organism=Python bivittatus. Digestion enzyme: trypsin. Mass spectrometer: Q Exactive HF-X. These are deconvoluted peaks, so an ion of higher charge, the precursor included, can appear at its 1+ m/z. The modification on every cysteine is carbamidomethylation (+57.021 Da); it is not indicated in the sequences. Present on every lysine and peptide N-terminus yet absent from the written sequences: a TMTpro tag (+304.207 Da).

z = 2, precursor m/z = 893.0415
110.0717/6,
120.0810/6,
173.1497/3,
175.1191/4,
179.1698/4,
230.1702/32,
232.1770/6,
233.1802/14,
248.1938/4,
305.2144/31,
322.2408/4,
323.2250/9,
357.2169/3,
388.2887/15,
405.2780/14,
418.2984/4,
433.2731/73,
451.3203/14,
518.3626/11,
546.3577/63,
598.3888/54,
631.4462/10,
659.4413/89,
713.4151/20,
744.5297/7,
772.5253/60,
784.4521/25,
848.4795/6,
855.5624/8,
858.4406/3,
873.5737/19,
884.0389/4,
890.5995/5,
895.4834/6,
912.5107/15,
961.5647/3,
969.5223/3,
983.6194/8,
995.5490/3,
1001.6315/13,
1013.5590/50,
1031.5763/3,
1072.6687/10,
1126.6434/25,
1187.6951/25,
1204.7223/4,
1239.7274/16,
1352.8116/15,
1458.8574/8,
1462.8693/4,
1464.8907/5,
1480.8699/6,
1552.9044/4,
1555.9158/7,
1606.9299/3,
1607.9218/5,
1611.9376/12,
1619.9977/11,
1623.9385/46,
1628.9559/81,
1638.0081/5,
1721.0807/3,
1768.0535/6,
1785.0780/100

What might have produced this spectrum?
1. QLLITQADKF: very high

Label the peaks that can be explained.
F immonium 120.0810
whole tag 305.2144
a1 405.2780
b1 433.2731
a2 518.3626
b2 546.3577
y2 598.3888
a3 631.4462
b3 659.4413
y3 713.4151
a4 744.5297
b4 772.5253
y4 784.4521
b5-H2O 855.5624
b5 873.5737
precursor-H2O++ 884.0389
y5-NH3 895.4834
y5 912.5107
b6-H2O 983.6194
y6-H2O 995.5490
b6 1001.6315
y6 1013.5590
b7 1072.6687
y7 1126.6434
b8 1187.6951
y8 1239.7274
y9 1352.8116
b9 1619.9977
precursor 1785.0780

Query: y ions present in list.
y2, y3, y4, y5, y6, y7, y8 and y9.

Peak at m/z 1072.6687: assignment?
The identity of the m/z 1072.6687 peak is b7: the first 7 residues (QLLITQA), charge 1+.